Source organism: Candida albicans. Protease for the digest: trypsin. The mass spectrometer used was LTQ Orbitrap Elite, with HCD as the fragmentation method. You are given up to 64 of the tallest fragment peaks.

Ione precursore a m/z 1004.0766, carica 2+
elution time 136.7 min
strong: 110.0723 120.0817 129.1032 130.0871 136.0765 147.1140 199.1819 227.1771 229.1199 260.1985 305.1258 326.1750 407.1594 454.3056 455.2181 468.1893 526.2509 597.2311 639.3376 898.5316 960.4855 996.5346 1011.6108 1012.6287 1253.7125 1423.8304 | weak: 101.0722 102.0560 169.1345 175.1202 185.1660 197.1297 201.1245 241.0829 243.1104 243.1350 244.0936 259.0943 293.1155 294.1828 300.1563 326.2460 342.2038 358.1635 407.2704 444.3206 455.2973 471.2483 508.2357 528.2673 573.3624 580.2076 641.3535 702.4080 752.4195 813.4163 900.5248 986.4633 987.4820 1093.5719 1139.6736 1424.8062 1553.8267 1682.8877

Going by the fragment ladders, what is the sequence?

The precursor ion (m/z 1004.0766, charge 2+) has a neutral mass of 2006.139 Da.

y series, C-terminal end first, starting from the mass of water plus a proton (19.018):
y1 147.1140: +128.0962 = K
y2 260.1985: +113.0845 = L/I
y4 444.3206: +184.1221 = a gap, perhaps A + L/I
y5 573.3624: +129.0418 = E
y6 702.4080: +129.0456 = E
y8 898.5316: +196.1236 = a gap, perhaps P + V
y9 1011.6108: +113.0792 = L/I
y10 1139.6736: +128.0628 = Q
y11 1253.7125: +114.0389 = N
y13 1423.8304: +170.1179 = a gap, perhaps A + V, or G + L/I
Going from the last y ion to the whole peptide (MH+): 583.32 = a gap, not read here

In the b series, reading runs from the N-terminus and begins at a proton (1.007):
b2 227.1771: +226.1698 = possibly L/I + L/I
b3 326.2460: +99.0689 = V
b? 641.3535: +315.1075 = a gap, perhaps E + W
b? 996.5346: +355.1811 = a gap, not read here

Given the precursor mass, the b ion at 326.2460 and the y ion at 1423.8304 break bonds that are 258.08 apart: possibly E + E
Given the precursor mass, the b ion at 641.3535 and the y ion at 1423.8304 break bonds that are 57.03 apart: G
Given the precursor mass, the b ion at 641.3535 and the y ion at 1253.7125 break bonds that are 113.09 apart: L/I

What the steps support is {226.1698}V{258.08}GLNQL{196.1236}EE{184.1221}LK; they leave the rest open. Each L may be isoleucine.

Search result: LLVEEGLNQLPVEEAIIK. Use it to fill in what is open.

Gap 226.1698 -> LL (226.168)
Gap 258.08 -> EE (258.085)
Gap 196.1236 -> PV (196.121)
Gap 184.1221 -> AI (184.121)
Whole peptide: calculated 2006.130 Da, measured 2006.139.

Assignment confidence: firm, 99%
Assigned peaks: 101.0722 Q immonium, 102.0560 E immonium, 129.1032 y1-H2O, 130.0871 y1-NH3, 147.1140 y1, 199.1819 a2, 227.1771 b2, 260.1985 y2, 300.1563 int EGL, 326.1750 int PVE, 326.2460 b3, 342.2038 int LVE, 358.1635 int VEE, 444.3206 y4, 455.2181 int PVEE, 471.2483 int LVEE, 526.2509 int PVEEA, 573.3624 y5, 639.3376 int PVEEAI, 641.3535 b6, 702.4080 y6, 898.5316 y8, 996.5346 b9, 1011.6108 y9, 1139.6736 y10, 1253.7125 y11, 1423.8304 y13